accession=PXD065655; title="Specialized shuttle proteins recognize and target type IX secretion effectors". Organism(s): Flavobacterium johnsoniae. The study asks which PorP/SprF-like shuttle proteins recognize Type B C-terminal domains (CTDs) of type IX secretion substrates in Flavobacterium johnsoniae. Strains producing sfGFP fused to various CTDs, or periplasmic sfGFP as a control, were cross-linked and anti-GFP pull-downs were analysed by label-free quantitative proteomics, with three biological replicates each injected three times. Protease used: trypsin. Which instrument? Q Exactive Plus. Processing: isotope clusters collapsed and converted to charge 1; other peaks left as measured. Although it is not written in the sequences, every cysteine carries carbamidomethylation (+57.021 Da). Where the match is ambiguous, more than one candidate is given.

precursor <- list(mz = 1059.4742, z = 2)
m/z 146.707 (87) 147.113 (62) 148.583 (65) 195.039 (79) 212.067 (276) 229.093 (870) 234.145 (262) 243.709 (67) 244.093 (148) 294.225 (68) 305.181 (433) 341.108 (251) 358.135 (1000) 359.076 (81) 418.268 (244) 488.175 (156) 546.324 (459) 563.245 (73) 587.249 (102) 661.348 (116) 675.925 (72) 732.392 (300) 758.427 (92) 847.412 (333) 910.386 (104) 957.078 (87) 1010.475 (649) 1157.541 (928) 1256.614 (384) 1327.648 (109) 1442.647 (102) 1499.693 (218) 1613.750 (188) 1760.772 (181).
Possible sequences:
#1 NNEFNGDAVFYDADGAIASK	secure, 99%
PTMs: none | Calculated mass: 2116.9338 Da | Matched intensity: 85% | Backbone bonds with an ion: 16 of 19 | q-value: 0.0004 | Protein's organism: Flavobacterium johnsoniae | Residues whose order the peaks leave open: G6-D7, G15-A16
Matched peaks: 147.11 y1; 212.07 b2-NH3; 229.09 b2; 234.15 y2; 244.09 internal NE; 305.18 y3; 341.11 b3-NH3; 358.14 b3; 418.27 y4; 488.18 b4-NH3; 546.32 y6; 661.35 y7; 732.39 y8; 847.41 y9; 1010.48 y10; 1157.54 y11; 1256.61 y12; 1327.65 y13; 1499.69 y15; 1613.75 y16